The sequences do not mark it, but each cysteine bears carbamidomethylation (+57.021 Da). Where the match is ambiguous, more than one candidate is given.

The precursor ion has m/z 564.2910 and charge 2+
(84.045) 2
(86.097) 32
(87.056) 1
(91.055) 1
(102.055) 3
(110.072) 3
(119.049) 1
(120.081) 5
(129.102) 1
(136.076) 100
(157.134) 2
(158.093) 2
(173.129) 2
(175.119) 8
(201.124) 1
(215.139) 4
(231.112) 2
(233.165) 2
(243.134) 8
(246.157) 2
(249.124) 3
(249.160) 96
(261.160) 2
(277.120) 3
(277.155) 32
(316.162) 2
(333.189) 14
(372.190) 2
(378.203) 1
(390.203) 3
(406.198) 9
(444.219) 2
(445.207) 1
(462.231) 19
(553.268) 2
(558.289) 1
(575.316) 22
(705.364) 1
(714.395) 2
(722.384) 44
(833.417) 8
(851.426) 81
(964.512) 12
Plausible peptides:
  YLEFLESAR [99%]
Modifications: none
Mass error: +1.4 ppm
Share of listed intensity explained: 97%
Bond coverage: 8 of 8
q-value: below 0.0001
Source protein: YbgC/FadM family acyl-CoA thioesterase (GPY51_11100, A0A6L9JSC0)
Protein positions: 23-31
Species: Photorhabdus laumondii
Stretches of unproven order: none
Annotated peaks: imm(E-H2O) (84.045), imm(L/I) (86.097), imm(E) (102.055), imm(F) (120.081), imm(Y) (136.076), y_1-NH3 (158.093), y_1 (175.119), internal LE-CO (215.139), internal FL-CO (233.165), internal LE (243.134), y_2 (246.157), internal EF-CO (249.124), a_2 (249.160), internal FL (261.160), internal EF (277.120), b_2 (277.155), y_3-NH3 (316.162), y_3 (333.189), internal LEF-H2O (372.190), a_3 (378.203), internal LEF (390.203), b_3 (406.198), y_4-H2O (444.219), y_4-NH3 (445.207), y_4 (462.231), b_4 (553.268), y_5-NH3 (558.289), y_5 (575.316), y_6-NH3 (705.364), y_6 (722.384), y_7-H2O (833.417), y_7 (851.426), y_8 (964.512)

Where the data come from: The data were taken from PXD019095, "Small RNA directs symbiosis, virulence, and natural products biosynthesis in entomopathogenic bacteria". The origin of the sample is Photorhabdus laumondii. The digest was prepared with trypsin. Instrument used: Q Exactive.